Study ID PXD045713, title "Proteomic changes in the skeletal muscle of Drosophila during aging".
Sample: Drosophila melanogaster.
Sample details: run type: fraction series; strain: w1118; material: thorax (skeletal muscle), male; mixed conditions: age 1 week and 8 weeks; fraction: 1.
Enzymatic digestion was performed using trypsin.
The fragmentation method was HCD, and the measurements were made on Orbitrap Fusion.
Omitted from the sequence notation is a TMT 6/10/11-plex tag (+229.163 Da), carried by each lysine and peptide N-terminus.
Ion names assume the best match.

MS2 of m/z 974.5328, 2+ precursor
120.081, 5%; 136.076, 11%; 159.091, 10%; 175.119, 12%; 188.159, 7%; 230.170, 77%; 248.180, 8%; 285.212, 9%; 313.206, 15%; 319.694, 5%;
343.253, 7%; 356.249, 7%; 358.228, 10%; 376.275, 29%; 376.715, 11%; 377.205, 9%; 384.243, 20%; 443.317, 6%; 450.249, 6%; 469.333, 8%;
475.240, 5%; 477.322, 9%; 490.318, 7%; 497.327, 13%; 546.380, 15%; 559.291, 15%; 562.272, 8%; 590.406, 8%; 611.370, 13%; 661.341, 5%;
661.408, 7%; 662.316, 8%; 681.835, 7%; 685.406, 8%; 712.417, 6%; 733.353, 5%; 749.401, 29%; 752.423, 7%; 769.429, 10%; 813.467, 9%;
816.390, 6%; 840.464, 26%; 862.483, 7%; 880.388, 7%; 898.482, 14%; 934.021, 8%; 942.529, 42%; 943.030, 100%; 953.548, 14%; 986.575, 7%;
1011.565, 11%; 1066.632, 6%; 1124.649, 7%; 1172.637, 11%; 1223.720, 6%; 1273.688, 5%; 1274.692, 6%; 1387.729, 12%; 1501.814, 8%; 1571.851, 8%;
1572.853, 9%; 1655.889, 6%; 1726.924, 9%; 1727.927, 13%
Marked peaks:
* 175.119 = y1 +R
* 475.240 = y4 +GWG
* 562.272 = y5 +S
* 661.341 = y6 +V
* 986.575 = y9 +LLV
* 1172.637 = y11 +GE
* 1273.688 = y12 +T
* 1387.729 = y13 +N
* 1571.851 = y15 +AI
* 377.205 = b1 +M[Oxidation]
* 384.243 = b2-CH4SO
* 497.327 = b3-CH4SO
* 611.370 = b4-CH4SO
* 712.417 = b5-CH4SO
* 898.482 = b7-CH4SO
* 1011.565 = b8-CH4SO
* 1124.649 = b9-CH4SO
* 1223.720 = b10-CH4SO
* 942.529 = p-CH4SO 2+
* 159.091 = imm. W
* 230.170 = whole tag
* 1274.692 = y12 isotope
* 1572.853 = y15 isotope
Possible identities:
  M[Oxidation]AINTGELLVVSGWGR | probable, 90%
PTMs: oxidation on M1 | Molecular formula: C83[13C]4H143N22[15N]O25S | Theoretical neutral mass: 1947.0451 Da | Mass error: +3.1 ppm | Explained intensity: 39% | Cleavages seen: 9 of 15 | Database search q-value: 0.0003 | Protein's organism: Drosophila melanogaster | Order not fixed by the main ion series: A2-I3, G6-E7, L8-V10, G13-G15